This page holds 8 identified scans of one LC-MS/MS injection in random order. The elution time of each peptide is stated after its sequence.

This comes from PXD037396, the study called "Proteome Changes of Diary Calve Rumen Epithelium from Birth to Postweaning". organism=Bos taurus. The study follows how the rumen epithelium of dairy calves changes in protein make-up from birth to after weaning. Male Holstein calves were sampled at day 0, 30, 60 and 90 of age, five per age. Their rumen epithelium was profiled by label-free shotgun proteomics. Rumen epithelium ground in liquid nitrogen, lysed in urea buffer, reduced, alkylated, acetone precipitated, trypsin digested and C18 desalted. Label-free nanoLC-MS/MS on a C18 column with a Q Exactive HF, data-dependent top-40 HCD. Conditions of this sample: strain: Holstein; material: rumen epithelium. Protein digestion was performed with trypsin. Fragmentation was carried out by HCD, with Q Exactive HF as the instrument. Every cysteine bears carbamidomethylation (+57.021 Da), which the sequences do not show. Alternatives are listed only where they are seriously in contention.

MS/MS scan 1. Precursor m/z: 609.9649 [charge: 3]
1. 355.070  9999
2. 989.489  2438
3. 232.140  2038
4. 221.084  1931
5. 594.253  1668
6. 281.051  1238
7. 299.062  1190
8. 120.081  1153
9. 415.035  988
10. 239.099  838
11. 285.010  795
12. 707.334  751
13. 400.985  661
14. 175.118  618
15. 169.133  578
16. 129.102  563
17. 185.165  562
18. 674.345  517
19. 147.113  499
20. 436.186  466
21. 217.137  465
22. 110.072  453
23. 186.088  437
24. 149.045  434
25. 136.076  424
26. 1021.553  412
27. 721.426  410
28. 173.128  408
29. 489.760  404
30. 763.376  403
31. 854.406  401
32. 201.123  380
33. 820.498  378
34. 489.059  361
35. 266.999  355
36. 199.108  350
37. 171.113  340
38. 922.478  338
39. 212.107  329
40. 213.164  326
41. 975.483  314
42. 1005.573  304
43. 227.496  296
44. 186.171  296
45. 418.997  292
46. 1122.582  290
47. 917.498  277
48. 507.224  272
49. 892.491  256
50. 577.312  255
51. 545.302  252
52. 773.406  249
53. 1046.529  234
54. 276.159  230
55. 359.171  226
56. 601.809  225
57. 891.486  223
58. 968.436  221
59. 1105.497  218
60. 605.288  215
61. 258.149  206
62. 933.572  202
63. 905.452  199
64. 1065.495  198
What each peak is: y5 594.253; immonium F 120.081; y6 707.334; y1-H2O 129.102; y1 147.113; y3 436.186; a2 217.137; b6 763.376; y7 854.406; y4 507.224; y2 276.159; y8 968.436; y2-H2O 258.149; y9 1065.495
Sequence: LMKENFPNFLSACEK
Probability correct: 99%
RT: 43.5 min

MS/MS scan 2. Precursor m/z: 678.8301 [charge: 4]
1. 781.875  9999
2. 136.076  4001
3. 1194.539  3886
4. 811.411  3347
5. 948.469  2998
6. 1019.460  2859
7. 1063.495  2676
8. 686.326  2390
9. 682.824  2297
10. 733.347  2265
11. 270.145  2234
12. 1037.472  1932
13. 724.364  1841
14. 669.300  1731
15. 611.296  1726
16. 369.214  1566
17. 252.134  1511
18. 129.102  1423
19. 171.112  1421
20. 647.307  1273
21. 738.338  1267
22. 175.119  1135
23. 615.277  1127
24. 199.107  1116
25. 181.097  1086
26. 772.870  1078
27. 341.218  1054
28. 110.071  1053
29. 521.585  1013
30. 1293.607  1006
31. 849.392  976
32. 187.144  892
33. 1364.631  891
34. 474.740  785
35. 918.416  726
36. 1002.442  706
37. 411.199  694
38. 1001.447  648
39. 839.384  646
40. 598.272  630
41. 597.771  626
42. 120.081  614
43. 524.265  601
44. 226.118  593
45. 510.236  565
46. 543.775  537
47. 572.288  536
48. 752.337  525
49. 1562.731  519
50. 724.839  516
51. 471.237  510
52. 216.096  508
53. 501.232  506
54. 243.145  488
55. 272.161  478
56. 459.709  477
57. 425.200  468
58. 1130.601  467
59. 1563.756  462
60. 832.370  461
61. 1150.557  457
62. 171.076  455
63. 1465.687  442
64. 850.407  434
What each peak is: y14++ 781.875; immonium Y 136.076; y10 1194.539; y7 811.411; y8 948.469; b9-H2O 1019.460; y9 1063.495; b6 686.326; y12++ 682.824; y13++ 733.347; internal PTA 270.145; b9 1037.472; b6-NH3 669.300; y5 611.296; internal PTAV 369.214; internal PTA-H2O 252.134; internal AV 171.112; y11++ 647.307; y1 175.119; internal PTAVMD 615.277; internal PT 199.107; internal PT-H2O 181.097; y14-H2O++ 772.870; immonium H 110.071; y14+++ 521.585; y11 1293.607; b7 849.392; y12 1364.631; y8++ 474.740; b8-H2O 918.416; y10++ iso1 598.272; y10++ 597.771; immonium F 120.081; y4 524.265; b2-NH3 226.118; b9-H2O++ 510.236; b5 572.288; y14 1562.731; y13-NH3++ 724.839; b4 471.237; internal TN 216.096; b2 243.145; internal TAV 272.161; b8-H2O++ 459.709; b7++ 425.200; b7-NH3 832.370; b10 1150.557; y13 1465.687
Sequence: KNPMTNYSTIPTAVMDHSISAFMR
Probability correct: 99%
RT: 52.9 min

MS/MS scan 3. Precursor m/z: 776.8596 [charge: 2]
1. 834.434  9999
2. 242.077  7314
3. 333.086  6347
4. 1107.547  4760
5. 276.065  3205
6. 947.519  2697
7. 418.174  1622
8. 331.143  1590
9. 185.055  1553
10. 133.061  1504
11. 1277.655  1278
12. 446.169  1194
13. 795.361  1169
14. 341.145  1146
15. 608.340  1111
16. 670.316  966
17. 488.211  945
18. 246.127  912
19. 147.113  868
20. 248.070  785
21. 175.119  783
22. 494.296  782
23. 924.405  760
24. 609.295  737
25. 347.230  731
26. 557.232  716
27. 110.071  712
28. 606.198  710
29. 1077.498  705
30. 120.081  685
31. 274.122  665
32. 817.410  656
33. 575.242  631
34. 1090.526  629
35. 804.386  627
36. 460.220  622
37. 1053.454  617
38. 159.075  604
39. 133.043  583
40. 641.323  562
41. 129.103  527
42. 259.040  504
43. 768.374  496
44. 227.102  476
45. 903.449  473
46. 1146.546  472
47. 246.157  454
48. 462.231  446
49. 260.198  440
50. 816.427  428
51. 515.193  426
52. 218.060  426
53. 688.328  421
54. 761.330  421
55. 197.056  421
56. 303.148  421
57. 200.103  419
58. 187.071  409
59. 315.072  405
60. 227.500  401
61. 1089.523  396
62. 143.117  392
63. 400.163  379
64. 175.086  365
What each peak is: y7 834.434; b3 333.086; y9 1107.547; b2 276.065; y8 947.519; a4 418.174; internal CGI 331.143; y11 1277.655; b4 446.169; internal PEN 341.145; y5 608.340; internal PENF 488.211; internal IC-CO 246.127; y1 147.113; a2 248.070; y4 494.296; y3 347.230; b5 606.198; immonium F 120.081; internal IC 274.122; y7-NH3 817.410; internal PENFS 575.242; y9-NH3 1090.526; immonium C(cam) 133.043; y1-H2O 129.103; internal PE 227.102; internal NFSI 462.231; y2 260.198; y7-H2O 816.427; internal CG 218.060; internal PENFSI 688.328; b3-H2O 315.072
Sequence: DCGICLPENFSIK
Probability correct: 99%
RT: 49.1 min

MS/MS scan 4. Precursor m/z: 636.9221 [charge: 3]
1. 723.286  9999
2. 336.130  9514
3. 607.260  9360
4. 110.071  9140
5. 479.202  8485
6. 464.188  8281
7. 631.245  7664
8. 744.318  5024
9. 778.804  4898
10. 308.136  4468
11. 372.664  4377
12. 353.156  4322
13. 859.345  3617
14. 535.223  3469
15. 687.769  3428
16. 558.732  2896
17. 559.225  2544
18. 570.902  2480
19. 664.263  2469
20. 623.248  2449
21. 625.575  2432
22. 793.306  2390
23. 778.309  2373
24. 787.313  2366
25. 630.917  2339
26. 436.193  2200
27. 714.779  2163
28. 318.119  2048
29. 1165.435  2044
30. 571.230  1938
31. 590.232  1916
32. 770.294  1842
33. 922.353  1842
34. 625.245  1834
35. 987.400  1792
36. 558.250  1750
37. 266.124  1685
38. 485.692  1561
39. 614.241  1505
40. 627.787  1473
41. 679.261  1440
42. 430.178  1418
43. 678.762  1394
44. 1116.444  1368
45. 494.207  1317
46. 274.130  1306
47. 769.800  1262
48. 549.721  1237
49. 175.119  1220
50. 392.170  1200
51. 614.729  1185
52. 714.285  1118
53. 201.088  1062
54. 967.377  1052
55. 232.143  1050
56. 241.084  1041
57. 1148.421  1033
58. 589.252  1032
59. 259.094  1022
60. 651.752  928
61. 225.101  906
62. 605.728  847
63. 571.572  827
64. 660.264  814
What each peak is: y12++ 723.286; b3 336.130; y5 607.260; immonium H 110.071; y4 479.202; b4 464.188; p-NH3+++ 631.245; y6 744.318; y13-NH3++ 778.804; a3 308.136; y6++ 372.664; internal SHQ 353.156; y7 859.345; b5 535.223; y11++ 687.769; y9++ 558.732; y14+++ 570.902; b6 664.263; y10++ 623.248; b7 793.306; y13-H2O++ 778.309; y13++ 787.313; p-H2O+++ 630.917; a4 436.193; y12-NH3++ 714.779; b3-H2O 318.119; b10 1165.435; y5-NH3 590.232; b8 922.353; y8 987.400; internal HQ 266.124; y8-NH3++ 485.692; y10-H2O++ 614.241; y11-NH3++ 679.261; y7++ 430.178; y11-H2O++ 678.762; y9 1116.444; y8++ 494.207; y9-H2O++ 549.721; y1 175.119; y3 392.170; y10-NH3++ 614.729; y12-H2O++ 714.285; internal AE 201.088; y2 232.143; b10-NH3 1148.421; y5-H2O 589.252; b11++ 651.752
Sequence: (-17.03)-QSHQAEEEQDHQSCGR
Probability correct: 99%
RT: 7.7 min

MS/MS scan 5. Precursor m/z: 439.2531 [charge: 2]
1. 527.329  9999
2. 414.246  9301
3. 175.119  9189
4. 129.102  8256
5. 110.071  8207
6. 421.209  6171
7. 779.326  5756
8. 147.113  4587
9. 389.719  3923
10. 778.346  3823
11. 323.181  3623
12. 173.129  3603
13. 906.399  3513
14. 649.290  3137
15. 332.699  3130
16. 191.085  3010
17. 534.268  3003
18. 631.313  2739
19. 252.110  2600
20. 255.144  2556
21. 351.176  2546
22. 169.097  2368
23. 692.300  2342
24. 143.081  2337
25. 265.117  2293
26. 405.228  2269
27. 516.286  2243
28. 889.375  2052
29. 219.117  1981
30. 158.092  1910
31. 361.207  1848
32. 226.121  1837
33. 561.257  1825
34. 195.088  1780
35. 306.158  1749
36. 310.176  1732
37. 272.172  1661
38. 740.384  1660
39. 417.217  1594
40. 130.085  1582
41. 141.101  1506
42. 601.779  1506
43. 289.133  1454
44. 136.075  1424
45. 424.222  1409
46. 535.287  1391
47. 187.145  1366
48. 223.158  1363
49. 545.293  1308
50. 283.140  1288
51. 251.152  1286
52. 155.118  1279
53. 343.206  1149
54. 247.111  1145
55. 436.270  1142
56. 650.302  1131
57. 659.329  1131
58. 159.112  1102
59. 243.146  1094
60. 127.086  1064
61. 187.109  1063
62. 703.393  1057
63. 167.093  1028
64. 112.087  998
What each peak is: y5 527.329; y4 414.246; y1 175.119; a2 129.102; immonium H 110.071; y8++ 389.719; a4 323.181; y6++ 332.699; internal GGH 252.110; y2-NH3 255.144; b4 351.176; y1-NH3 158.092; y7++ 361.207; y2 272.172; y3 343.206; b8 703.393; immonium R-NH3 112.087
Sequence: VGGHIAAPR
Probability correct: 99%
RT: 9.2 min

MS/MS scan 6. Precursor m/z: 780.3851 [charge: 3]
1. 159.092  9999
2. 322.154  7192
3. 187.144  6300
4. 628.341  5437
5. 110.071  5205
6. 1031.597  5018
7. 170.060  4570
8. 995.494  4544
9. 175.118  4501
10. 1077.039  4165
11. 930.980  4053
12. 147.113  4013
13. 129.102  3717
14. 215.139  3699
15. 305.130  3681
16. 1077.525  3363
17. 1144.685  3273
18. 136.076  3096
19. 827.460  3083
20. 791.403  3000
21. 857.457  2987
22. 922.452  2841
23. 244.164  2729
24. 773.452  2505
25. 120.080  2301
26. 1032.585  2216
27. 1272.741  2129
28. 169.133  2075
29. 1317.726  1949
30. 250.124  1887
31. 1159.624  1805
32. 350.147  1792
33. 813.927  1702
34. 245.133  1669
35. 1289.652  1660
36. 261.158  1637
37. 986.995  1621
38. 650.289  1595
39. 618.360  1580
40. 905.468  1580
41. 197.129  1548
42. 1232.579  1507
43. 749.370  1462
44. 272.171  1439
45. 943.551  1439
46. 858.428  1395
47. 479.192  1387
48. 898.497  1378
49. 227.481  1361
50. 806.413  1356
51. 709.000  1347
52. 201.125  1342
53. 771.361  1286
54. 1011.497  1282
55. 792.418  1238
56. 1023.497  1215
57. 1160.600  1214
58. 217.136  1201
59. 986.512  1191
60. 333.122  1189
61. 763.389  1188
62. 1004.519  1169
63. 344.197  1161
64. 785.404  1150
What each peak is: immonium W 159.092; a2 322.154; immonium H 110.071; y9 1031.597; y17++ 995.494; y18++ 1077.039; y16++ 930.980; y1 147.113; y1-H2O 129.102; y10 1144.685; immonium Y 136.076; immonium F 120.080; y11 1272.741; b2 350.147; y14++ 813.927; y4++ 261.158; y17-NH3++ 986.995; y5 618.360; b3 479.192; internal SL 201.125; internal PFV 344.197
Sequence: WYEFSGCHQIGSLRPFVQK
Probability correct: 99%
RT: 43.6 min

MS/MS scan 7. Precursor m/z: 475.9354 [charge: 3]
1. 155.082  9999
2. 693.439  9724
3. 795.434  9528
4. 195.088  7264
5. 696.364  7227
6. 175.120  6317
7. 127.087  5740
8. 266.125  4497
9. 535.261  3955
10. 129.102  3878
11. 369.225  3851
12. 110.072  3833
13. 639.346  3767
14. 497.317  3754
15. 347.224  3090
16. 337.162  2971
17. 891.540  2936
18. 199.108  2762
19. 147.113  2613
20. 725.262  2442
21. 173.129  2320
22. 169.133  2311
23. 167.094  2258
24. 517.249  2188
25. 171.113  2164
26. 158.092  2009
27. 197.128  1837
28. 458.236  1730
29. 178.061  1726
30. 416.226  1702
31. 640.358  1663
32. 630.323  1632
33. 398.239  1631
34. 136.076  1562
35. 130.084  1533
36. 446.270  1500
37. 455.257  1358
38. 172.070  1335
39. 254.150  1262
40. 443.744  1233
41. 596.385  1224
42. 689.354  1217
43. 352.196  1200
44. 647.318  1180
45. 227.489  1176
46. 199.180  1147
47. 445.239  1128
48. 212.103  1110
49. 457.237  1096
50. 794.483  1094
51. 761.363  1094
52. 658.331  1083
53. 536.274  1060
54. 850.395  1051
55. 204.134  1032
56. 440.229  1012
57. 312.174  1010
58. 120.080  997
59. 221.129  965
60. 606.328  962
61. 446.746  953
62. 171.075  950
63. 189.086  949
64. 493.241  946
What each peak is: y6 693.439; b2 195.088; y1 175.120; b3 266.125; b6 535.261; y3 369.225; immonium H 110.072; y4 497.317; y6++ 347.224; b4 337.162; y8 891.540; a2 167.094; b6-H2O 517.249; y1-NH3 158.092; y8++ 446.270; y5 596.385; y3-NH3 352.196; y7 794.483
Sequence: GHAAPTPTPVKPPR
Probability correct: 99%
Probable co-eluting peptide: GPVGPSGPPGK/2 at m/z 475.26, with y1 147.113; b2 155.082; y2 204.134; b3 254.150; y4 398.239; y7 639.346; y8 696.364; y9 795.434
RT: 10.7 min

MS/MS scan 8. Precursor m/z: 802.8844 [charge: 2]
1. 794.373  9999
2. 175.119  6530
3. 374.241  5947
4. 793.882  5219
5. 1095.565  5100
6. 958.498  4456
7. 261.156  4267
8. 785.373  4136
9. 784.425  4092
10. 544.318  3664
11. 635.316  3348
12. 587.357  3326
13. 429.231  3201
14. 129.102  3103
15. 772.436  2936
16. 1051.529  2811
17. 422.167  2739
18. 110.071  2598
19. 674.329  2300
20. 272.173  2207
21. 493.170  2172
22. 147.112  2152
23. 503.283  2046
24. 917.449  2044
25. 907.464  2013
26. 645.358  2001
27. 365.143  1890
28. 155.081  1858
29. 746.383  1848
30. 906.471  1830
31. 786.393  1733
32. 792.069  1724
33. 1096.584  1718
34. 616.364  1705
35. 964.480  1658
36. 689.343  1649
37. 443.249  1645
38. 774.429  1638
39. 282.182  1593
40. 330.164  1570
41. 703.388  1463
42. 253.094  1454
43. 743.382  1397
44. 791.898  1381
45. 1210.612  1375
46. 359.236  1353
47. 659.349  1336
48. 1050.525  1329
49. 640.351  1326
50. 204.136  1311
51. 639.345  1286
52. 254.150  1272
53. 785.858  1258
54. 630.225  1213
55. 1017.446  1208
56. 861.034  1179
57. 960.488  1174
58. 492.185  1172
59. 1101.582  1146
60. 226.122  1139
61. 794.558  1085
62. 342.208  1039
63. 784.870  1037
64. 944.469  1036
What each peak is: p-NH3++ 794.373; y1 175.119; p-H2O++ 793.882; y8 1095.565; y7 958.498; y4 544.318; y6 772.436; immonium H 110.071; y10++ 674.329; b4-NH3 493.170; y9 1210.612; y5 659.349; b5-NH3 630.225; b4-H2O 492.185
Sequence: QEHDHWLDQQLR
Probability correct: 99%
RT: 23.6 min